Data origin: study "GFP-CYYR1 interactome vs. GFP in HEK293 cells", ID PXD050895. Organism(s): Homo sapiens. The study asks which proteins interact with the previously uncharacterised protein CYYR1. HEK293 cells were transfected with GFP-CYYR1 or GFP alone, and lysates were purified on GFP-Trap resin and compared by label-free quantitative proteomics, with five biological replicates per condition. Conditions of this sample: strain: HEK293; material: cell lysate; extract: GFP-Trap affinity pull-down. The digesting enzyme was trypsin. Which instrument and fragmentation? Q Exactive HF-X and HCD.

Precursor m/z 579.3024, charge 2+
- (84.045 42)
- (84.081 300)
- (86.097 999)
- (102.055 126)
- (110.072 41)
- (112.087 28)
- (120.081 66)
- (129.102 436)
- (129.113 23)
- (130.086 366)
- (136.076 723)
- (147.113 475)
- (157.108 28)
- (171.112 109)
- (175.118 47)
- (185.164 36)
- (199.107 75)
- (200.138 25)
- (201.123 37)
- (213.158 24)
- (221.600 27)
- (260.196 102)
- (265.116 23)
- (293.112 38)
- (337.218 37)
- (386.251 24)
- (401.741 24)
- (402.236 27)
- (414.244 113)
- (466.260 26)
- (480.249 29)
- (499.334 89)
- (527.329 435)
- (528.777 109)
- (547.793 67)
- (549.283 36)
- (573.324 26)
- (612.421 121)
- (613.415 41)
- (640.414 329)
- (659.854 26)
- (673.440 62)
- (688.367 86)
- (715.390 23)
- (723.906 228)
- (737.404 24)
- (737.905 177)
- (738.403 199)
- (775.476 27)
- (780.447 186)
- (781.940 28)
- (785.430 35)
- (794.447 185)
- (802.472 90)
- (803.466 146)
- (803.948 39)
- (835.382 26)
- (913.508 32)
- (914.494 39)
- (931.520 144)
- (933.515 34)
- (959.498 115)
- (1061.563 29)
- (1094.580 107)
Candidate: TPPEAIALCSR (prob. 90%)
Mods: none | Monoisotopic mass: 1156.5910 Da | Precursor error: -0.7 ppm | Bond coverage: 4 of 10 | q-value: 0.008 | Protein: Glycogen synthase kinase-3 beta (GSK3B, P49841) | Position in protein: 309-319 | Measured neutral mass: 1156.590 Da | Residues whose order the peaks leave open: P3-I6, A7-S10
Fragment assignments: y(1) +R (175.118), y(5) (549.283), y(9) (959.498), y(9)(2+) (480.249), y(10)(2+) +P (528.777), b(2) +TP (199.107), y(1)-H2O (157.108), y(7)-H2O (715.390), a(2) (171.112), immonium E-H2O (84.045), immonium L/I (86.097), immonium E (102.055), immonium R-NH3 (112.087), immonium R (129.113)
Further peaks fit a co-eluting peptide: RISGLIYEETRGVLK, 3+, precursor 578.67. Ions: y(1) (147.113), y(2) (260.196), b(4) (414.244), b(5) (527.329), b(6) (640.414), y(7) (802.472), y(8) (931.520), b(9) (1061.563), y(9) (1094.580)